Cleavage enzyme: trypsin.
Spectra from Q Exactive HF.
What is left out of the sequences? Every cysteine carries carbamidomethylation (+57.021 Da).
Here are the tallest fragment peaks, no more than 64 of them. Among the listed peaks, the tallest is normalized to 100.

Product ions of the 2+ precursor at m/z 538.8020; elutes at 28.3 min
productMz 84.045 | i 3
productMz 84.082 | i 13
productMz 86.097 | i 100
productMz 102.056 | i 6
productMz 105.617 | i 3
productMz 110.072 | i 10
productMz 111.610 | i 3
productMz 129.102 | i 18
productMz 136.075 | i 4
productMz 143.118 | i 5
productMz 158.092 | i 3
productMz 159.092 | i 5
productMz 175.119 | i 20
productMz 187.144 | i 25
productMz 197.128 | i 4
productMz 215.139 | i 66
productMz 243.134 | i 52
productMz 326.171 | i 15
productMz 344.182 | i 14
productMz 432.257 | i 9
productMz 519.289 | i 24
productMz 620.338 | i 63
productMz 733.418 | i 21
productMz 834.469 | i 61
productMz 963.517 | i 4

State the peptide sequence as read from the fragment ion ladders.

With a charge of 2+, the precursor at m/z 538.8020 amounts to 1075.589 Da as a neutral molecule.

y series, C-terminal residue first, counted from water plus a proton (19.018):
y1 175.119: +156.101 = R
y 432.257: +257.138 = a mass that would fit E + K, or R + T
y 519.289: +87.032 = S
y 620.338: +101.049 = T
y 733.418: +113.080 = L/I
y 834.469: +101.051 = T
y 963.517: +129.048 = E
The last y ion falls 113.08 short of MH+, which corresponds to L/I

Stepping through the b ions from the N-terminus, beginning from a proton (1.007):
b2 243.134: +242.127 = a mass that would fit E + L/I, or K + N
b3 344.182: +101.048 = T

So far the sequence reads LETLTS<gap 257.138>R, with masses in place of the unread parts. L is written for L/I.

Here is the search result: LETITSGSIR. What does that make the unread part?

Gap 257.138 -> GSI (257.138)
Whole peptide: calculated 1075.587 Da, measured 1075.589.

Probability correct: 0.99
Ions assigned: {"imm E-18": 84.045, "imm L/I": 86.097, "imm E": 102.056, "y1-17": 158.092, "y1": 175.119, "a2": 215.139, "b2": 243.134, "b3-18": 326.171, "b3": 344.182, "y4": 432.257, "y5": 519.289, "y6": 620.338, "y7": 733.418, "y8": 834.469, "y9": 963.517}